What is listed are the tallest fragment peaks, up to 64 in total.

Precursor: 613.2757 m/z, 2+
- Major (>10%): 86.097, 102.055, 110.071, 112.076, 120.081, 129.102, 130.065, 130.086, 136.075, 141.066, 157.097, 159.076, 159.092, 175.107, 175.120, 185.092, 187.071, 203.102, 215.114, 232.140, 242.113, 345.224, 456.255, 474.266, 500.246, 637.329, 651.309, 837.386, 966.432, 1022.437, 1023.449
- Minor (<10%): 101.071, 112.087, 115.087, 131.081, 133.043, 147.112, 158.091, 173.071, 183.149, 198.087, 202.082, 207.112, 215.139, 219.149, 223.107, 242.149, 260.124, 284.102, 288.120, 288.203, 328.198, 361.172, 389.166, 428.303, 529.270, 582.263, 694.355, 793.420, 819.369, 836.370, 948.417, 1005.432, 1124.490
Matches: unassigned

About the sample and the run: The sample analysed here came from Mus musculus. Digestion: trypsin. MS2 spectra: HCD, acquired on Q Exactive Plus.